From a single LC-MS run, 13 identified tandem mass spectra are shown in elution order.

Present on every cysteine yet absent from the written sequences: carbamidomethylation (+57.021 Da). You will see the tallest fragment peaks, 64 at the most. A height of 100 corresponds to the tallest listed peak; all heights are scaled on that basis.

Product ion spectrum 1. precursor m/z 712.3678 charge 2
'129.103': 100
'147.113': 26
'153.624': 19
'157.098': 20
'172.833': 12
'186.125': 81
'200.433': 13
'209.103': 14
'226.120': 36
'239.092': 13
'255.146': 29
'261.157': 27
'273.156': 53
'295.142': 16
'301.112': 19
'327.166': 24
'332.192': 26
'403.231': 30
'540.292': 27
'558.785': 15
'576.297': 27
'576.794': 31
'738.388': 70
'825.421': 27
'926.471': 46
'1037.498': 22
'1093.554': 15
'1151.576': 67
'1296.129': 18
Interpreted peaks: 129.103 -> y1-18, 147.113 -> y1, 186.125 -> b2, 209.103 -> int HA, 226.120 -> int PQ, 255.146 -> b3-18, 261.157 -> y2, 273.156 -> b3, 327.166 -> int PQT, 332.192 -> y3, 403.231 -> y4, 540.292 -> y5, 576.297 -> y11^2, 576.794 -> y11^2 isotope, 738.388 -> y7, 825.421 -> y8, 926.471 -> y9, 1037.498 -> y10-17, 1151.576 -> y11
ID: GKSPQTSPTHAANK
Match confidence: 99%
Mods: none
Elemental formula: C59H98N20O21
Backbone bonds with an ion: 10 of 13

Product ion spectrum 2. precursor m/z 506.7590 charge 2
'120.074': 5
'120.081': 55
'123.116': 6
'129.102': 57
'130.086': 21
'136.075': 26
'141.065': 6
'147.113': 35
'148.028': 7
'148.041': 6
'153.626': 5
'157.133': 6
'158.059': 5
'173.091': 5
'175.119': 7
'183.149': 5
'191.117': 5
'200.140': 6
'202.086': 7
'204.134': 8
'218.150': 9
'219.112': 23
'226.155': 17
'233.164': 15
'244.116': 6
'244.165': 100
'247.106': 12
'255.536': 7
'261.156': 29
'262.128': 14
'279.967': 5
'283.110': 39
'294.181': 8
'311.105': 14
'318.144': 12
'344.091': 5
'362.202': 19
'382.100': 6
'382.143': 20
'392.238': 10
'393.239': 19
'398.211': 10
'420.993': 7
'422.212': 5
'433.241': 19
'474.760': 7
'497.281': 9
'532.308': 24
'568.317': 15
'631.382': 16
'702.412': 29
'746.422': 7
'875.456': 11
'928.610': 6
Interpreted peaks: 129.102 -> y1-18, 130.086 -> y1-17, 136.075 -> imm. Y, 147.113 -> y1, 204.134 -> y2, 247.106 -> b2-64, 261.156 -> y3, 283.110 -> a2, 311.105 -> b2, 318.144 -> b3-64, 362.202 -> y4, 382.143 -> b3, 433.241 -> y5, 474.760 -> p-64^2, 532.308 -> y6, 631.382 -> y7, 702.412 -> y8
ID: M[+15.9949]YAVVATGGK
Match confidence: 99%
Mods: oxidation on M1
Elemental formula: C44H73N11O14S
Backbone bonds with an ion: 8 of 9

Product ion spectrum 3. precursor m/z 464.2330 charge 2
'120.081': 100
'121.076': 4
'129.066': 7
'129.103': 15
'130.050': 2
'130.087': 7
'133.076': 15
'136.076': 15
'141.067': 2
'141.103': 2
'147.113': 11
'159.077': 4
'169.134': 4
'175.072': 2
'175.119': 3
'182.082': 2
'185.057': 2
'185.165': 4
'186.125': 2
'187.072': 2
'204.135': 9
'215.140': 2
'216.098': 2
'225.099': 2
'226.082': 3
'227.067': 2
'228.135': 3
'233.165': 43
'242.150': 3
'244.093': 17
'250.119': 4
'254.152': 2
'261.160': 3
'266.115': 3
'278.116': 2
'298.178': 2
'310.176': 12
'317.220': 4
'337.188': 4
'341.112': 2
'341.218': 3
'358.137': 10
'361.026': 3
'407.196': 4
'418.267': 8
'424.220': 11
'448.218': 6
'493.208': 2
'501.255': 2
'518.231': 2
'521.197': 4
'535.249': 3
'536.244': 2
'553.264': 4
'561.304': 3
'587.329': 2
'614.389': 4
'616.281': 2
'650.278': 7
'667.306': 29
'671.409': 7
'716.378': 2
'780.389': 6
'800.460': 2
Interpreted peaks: 120.081 -> imm. F, 129.103 -> y1-18, 130.087 -> y1-17, 136.076 -> imm. Y, 147.113 -> y1, 216.098 -> int NE-28, 226.082 -> int NE-18, 228.135 -> int IN, 233.165 -> a2, 244.093 -> int NE, 250.119 -> int NY-28, 261.160 -> b2, 278.116 -> int NY, 310.176 -> y2, 358.137 -> int NEN, 407.196 -> y3-17, 424.220 -> y3, 521.197 -> int NENY, 535.249 -> y4-18, 553.264 -> y4, 650.278 -> y5-17, 667.306 -> y5, 780.389 -> y6
ID: FINENYK
Match confidence: 99%
Mods: none
Elemental formula: C43H62N10O13
Backbone bonds with an ion: 6 of 6

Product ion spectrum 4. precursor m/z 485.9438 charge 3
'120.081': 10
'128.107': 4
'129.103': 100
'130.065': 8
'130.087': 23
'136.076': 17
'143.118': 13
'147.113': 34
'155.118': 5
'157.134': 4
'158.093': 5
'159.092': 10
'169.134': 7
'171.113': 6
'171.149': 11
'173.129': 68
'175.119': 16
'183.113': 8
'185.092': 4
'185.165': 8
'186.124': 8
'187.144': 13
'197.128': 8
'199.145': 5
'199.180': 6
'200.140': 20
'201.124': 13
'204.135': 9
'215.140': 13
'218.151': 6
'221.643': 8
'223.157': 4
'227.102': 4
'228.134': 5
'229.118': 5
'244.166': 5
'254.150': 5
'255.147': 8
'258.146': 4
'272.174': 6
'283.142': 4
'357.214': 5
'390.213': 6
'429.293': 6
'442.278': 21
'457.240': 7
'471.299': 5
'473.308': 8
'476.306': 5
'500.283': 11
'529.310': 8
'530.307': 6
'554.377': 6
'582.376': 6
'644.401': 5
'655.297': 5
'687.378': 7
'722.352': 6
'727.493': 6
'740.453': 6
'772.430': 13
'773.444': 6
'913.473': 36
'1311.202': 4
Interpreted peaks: 158.093 -> y1-17, 173.129 -> a2, 175.119 -> y1, 183.113 -> b2-18, 201.124 -> b2, 221.643 -> y4^2, 442.278 -> y4, 457.240 -> y9^2, 529.310 -> y5, 687.378 -> y7, 913.473 -> y9
ID: SLTLKPEGTSPAVR
Match confidence: 90%
Mods: none
Elemental formula: C63H110N18O21
Backbone bonds with an ion: 6 of 13

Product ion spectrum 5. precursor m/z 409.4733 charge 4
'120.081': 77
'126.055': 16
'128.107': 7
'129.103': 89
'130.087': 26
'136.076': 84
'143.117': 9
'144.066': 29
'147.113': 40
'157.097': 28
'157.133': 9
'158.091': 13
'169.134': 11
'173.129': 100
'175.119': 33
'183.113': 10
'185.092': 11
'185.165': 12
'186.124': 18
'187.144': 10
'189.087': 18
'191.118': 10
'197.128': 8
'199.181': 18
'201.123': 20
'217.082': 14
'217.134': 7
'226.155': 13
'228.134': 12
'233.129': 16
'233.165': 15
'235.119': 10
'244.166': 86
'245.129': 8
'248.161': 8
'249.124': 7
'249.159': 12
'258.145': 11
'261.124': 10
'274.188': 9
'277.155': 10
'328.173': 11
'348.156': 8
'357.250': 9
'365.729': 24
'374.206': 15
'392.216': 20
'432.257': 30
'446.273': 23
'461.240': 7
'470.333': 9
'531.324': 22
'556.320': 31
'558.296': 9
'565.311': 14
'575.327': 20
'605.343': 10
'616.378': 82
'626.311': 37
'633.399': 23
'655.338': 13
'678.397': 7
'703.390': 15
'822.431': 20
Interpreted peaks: 129.103 -> y1-18, 130.087 -> y1-17, 147.113 -> y1, 189.087 -> a2, 217.082 -> b2, 626.311 -> y5, 822.431 -> y7
ID: DTILNAGKPVPHMNK
Match confidence: 90%
Mods: none
Elemental formula: C71H119N21O21S
Backbone bonds with an ion: 4 of 14

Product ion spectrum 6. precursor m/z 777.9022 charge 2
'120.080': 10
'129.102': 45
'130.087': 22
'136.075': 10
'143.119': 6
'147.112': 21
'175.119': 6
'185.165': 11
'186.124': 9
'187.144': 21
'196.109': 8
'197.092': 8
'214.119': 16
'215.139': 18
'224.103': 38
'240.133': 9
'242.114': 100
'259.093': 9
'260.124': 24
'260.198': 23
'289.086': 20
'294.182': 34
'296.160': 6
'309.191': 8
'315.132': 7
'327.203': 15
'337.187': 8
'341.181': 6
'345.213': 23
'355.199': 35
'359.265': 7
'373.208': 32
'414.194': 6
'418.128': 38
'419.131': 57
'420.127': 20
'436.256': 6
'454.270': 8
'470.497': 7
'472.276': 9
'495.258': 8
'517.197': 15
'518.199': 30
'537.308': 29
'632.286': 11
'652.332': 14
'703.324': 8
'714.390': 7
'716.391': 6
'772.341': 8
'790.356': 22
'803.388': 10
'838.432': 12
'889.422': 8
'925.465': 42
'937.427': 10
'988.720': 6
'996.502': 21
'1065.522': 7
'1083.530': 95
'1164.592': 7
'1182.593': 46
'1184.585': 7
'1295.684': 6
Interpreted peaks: 120.080 -> imm. F, 129.102 -> y1-18, 130.087 -> y1-17, 147.112 -> y1, 187.144 -> int TL-28, 215.139 -> int TL, 242.114 -> b3-18, 260.124 -> b3, 294.182 -> y2, 345.213 -> a4, 355.199 -> b4-18, 373.208 -> b4, 454.270 -> b5-18, 472.276 -> b5, 537.308 -> y4, 652.332 -> y5, 838.432 -> y7, 925.465 -> y8, 996.502 -> y9, 1065.522 -> y10-18, 1083.530 -> y10, 1164.592 -> y11-18, 1182.593 -> y11, 1295.684 -> y12
ID: GTTLVSASSVDKDFK
Match confidence: 99%
Mods: none
Elemental formula: C67H111N17O25
Backbone bonds with an ion: 10 of 14

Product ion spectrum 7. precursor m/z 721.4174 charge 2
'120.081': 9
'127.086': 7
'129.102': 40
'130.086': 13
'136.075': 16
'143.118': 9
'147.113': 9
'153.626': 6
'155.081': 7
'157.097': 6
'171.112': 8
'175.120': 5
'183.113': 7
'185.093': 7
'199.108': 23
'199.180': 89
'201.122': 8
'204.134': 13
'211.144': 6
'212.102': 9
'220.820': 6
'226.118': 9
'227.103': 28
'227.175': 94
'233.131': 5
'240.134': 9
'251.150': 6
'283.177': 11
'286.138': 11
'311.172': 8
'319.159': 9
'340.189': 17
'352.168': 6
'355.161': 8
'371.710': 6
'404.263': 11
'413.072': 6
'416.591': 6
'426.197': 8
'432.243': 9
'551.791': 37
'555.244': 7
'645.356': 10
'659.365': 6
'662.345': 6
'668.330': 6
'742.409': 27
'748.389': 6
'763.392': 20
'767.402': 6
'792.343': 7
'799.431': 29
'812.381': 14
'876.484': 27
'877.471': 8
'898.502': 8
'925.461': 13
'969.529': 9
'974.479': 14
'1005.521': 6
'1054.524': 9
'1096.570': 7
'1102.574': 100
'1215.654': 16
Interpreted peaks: 129.102 -> y1-18, 130.086 -> y1-17, 147.113 -> y1, 199.108 -> int PE-28, 199.180 -> a2, 211.144 -> int IP, 227.103 -> int PE, 227.175 -> b2, 340.189 -> int IPE, 404.263 -> y3, 551.791 -> y9^2, 662.345 -> y5, 763.392 -> y6, 876.484 -> y7, 1005.521 -> y8, 1102.574 -> y9, 1215.654 -> y10
ID: LIIPELTEETRK
Match confidence: 99%
Mods: none
Elemental formula: C64H112N16O21
Backbone bonds with an ion: 8 of 11

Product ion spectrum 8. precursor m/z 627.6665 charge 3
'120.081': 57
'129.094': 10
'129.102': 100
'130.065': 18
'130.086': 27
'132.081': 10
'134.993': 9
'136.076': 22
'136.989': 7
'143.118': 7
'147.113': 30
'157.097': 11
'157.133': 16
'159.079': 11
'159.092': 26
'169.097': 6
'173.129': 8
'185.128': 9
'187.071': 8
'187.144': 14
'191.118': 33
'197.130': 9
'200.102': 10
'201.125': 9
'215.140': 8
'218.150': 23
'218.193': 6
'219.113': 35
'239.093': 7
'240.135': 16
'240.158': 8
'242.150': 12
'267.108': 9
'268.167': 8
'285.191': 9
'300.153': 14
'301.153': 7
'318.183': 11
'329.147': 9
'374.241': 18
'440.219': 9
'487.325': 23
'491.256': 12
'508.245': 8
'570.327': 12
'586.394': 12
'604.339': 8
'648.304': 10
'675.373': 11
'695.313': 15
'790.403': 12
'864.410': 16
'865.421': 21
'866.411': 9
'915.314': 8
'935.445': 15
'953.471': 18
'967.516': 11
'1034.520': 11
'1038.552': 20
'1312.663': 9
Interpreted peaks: 129.102 -> y1-18, 130.086 -> y1-17, 147.113 -> y1, 159.092 -> imm. W, 200.102 -> int AGA, 201.125 -> y2-17, 218.150 -> y2, 240.135 -> b2-18, 242.150 -> int GAI, 285.191 -> y6-17^2, 329.147 -> int EAGA, 374.241 -> y4, 440.219 -> b5-17, 487.325 -> y5, 570.327 -> b6, 586.394 -> y6, 648.304 -> b12^2, 967.516 -> y9, 1038.552 -> y10
ID: KEAGAISWADEHVIGVAK
Match confidence: 90%
Mods: none
Elemental formula: C84H133N23O26
Backbone bonds with an ion: 8 of 17

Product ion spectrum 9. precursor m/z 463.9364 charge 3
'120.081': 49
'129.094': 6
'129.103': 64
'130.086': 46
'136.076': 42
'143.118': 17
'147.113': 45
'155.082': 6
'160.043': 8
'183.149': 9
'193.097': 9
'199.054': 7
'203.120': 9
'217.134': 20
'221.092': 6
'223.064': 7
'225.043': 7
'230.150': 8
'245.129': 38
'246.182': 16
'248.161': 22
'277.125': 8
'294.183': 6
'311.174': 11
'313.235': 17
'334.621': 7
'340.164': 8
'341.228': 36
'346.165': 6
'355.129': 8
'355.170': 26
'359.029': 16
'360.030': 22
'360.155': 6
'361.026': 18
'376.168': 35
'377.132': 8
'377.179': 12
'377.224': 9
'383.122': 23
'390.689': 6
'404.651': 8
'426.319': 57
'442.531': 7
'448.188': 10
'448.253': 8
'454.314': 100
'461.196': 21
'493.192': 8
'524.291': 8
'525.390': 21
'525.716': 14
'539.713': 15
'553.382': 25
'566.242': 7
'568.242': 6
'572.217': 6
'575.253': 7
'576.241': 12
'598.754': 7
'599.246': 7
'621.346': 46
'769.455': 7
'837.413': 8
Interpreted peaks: 120.081 -> imm. F, 129.103 -> y1-18, 130.086 -> y1-17, 147.113 -> y1, 246.182 -> y2, 311.174 -> y5^2, 313.235 -> a3, 341.228 -> b3, 360.155 -> int DPF, 376.168 -> int PFM, 377.224 -> y3, 426.319 -> a4, 454.314 -> b4, 524.291 -> y4, 525.390 -> a5, 553.382 -> b5, 621.346 -> y5, 769.455 -> b7, 837.413 -> y7
ID: RALIVTDPFMVK
Match confidence: 99%
Mods: none
Elemental formula: C64H108N16O16S
Backbone bonds with an ion: 8 of 11

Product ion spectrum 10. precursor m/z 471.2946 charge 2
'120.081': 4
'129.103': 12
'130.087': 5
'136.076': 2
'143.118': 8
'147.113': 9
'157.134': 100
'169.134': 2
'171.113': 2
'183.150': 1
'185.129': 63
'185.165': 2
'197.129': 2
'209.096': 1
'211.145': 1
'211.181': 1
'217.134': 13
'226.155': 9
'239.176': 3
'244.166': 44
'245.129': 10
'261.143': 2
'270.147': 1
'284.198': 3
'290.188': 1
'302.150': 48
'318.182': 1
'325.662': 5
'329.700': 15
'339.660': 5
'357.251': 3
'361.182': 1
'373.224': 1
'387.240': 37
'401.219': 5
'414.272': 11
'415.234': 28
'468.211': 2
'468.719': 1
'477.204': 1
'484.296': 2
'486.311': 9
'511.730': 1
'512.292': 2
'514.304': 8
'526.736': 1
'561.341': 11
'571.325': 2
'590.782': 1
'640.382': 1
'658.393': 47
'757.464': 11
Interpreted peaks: 120.081 -> imm. F, 129.103 -> y1-18, 130.087 -> y1-17, 143.118 -> int GL-28, 147.113 -> y1, 157.134 -> a2, 169.134 -> int VP-28, 171.113 -> int GL, 183.150 -> int LP-28, 185.129 -> b2, 197.129 -> int VP, 211.145 -> int LP, 217.134 -> int PF-28, 226.155 -> y2-18, 244.166 -> y2, 245.129 -> int PF, 284.198 -> b3, 302.150 -> int PFG, 318.182 -> int FGL, 329.700 -> y6^2, 357.251 -> y3, 401.219 -> int VPFG, 414.272 -> y4, 415.234 -> int PFGL, 561.341 -> y5, 658.393 -> y6, 757.464 -> y7
ID: AIVPFGLPK
Match confidence: 99%
Mods: none
Elemental formula: C47H76N10O10
Backbone bonds with an ion: 7 of 8

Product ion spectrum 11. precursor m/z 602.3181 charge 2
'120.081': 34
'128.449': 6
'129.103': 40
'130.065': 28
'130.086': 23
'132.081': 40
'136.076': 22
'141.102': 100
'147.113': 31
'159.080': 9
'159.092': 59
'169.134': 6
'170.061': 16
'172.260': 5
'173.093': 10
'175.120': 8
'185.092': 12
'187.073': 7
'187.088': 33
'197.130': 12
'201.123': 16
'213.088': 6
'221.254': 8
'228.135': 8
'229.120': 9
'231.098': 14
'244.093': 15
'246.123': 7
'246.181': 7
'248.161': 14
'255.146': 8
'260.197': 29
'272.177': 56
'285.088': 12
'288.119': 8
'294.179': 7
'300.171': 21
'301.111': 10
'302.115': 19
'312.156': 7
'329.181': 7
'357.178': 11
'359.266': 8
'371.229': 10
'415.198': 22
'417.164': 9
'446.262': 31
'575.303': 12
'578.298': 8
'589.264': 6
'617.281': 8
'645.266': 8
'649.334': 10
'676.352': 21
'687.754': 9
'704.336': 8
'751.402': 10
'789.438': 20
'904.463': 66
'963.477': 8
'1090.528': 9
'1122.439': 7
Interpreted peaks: 129.103 -> y1-18, 130.086 -> y1-17, 147.113 -> y1, 159.092 -> imm. W, 260.197 -> y2, 272.177 -> a2, 288.119 -> int TEG, 300.171 -> b2, 371.229 -> y3-18, 415.198 -> b3, 417.164 -> int TEGE, 446.262 -> y4, 575.303 -> y5, 676.352 -> y6, 789.438 -> y7, 904.463 -> y8
ID: LWDITEGELK
Match confidence: 99%
Mods: none
Elemental formula: C55H86N12O18
Backbone bonds with an ion: 7 of 9

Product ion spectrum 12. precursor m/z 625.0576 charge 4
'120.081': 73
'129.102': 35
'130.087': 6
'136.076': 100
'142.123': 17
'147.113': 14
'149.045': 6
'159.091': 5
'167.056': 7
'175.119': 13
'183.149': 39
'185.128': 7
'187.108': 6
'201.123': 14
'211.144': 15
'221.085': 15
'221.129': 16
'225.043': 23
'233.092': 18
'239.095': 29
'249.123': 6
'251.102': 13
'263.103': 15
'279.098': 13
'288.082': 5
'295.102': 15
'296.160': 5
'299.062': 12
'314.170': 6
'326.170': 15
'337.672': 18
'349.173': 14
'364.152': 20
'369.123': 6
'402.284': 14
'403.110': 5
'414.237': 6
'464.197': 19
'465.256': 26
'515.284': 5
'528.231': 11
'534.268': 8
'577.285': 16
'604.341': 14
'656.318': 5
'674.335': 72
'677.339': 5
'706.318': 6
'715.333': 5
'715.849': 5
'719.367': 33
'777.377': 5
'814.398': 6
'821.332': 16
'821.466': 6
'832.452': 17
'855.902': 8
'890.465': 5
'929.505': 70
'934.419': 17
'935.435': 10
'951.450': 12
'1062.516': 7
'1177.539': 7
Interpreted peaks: 120.081 -> b2-17^2, 129.102 -> y1-18, 130.087 -> y1-17, 136.076 -> imm. Y, 147.113 -> y1, 288.082 -> int DGD, 326.170 -> int DLP, 337.672 -> y6^2, 349.173 -> y3, 364.152 -> int TFD, 403.110 -> int DGDD, 414.237 -> int KADV, 464.197 -> y4, 528.231 -> int PIDSD, 534.268 -> b4, 577.285 -> y5, 656.318 -> y6-18, 674.335 -> y6, 706.318 -> b6, 715.849 -> b13-18^2, 821.332 -> b7, 855.902 -> b15^2, 934.419 -> b8, 1062.516 -> b9
ID: VRYDGDDLKADVTFDLPIDSDK
Match confidence: 99%
Mods: none
Elemental formula: C109H169N27O40
Backbone bonds with an ion: 11 of 21

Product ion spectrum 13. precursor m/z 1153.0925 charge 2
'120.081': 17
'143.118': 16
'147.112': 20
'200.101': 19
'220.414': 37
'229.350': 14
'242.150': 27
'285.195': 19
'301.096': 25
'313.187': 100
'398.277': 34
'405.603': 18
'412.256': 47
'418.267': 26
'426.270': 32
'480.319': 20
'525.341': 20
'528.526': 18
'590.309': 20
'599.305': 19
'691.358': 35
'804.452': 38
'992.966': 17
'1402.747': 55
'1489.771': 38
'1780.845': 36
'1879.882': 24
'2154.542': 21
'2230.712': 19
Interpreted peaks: 147.112 -> y1, 242.150 -> int AIG, 313.187 -> b4, 398.277 -> a5, 418.267 -> y4, 426.270 -> b5, 525.341 -> b6, 590.309 -> y6, 599.305 -> int PSETAI, 691.358 -> y7, 804.452 -> y8, 1402.747 -> y14, 1489.771 -> y15, 1780.845 -> y17, 1879.882 -> y18
ID: AAIGIVCMSPSETAIITGDIASK
Match confidence: 90%
Mods: only the fixed ones
Elemental formula: C98H169N25O34S2
Backbone bonds with an ion: 10 of 22

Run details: The sample was digested using trypsin. Acquired on Q Exactive with HCD.